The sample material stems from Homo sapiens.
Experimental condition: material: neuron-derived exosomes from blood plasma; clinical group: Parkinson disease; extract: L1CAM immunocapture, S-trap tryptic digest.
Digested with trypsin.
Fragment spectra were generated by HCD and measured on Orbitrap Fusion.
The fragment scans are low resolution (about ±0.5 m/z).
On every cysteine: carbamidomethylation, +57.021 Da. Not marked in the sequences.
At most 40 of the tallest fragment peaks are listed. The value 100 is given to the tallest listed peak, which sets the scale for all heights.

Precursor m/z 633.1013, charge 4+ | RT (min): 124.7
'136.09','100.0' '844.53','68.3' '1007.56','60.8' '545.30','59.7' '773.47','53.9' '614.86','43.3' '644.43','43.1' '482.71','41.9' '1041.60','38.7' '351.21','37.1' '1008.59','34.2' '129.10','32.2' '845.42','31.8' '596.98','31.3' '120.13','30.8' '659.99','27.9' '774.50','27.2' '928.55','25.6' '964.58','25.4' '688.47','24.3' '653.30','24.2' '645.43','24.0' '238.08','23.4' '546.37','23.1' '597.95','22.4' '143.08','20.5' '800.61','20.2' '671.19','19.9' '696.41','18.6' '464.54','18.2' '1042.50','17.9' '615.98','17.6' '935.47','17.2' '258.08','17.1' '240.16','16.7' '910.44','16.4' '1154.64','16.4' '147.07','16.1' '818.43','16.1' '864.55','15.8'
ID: EKPQSTISGLLGPTLYAEVGDIIK [almost certain]
Formula: C114H189N27O37 | Error: +0.9 ppm | Bonds covered: 11 of 23 | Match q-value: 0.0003 | Protein: Coagulation factor V (F5, P12259) | Protein positions: 76-99 | Species: Homo sapiens | Observed mass: 2528.376 Da
Assigned peaks: 136.09 is imm(Y) | 844.53 is y8 | 1007.56 is y9 | 545.30 is y5 | 773.47 is y7 | 644.43 is y6 | 1041.60 is b10 | 1008.59 is y9 isotope | 129.10 is y1-H2O | 845.42 is y8 isotope | 659.99 is y12++ | 774.50 is y7 isotope | 928.55 is b9 | 688.47 is y13++ | 653.30 is b6-H2O | 645.43 is y6 isotope | 546.37 is y5 isotope | 696.41 is b14-H2O++ | 1042.50 is b10 isotope | 258.08 is b2 | 240.16 is b2-H2O | 910.44 is b9-H2O | 1154.64 is b11 | 147.07 is y1 | 864.55 is y17-H2O++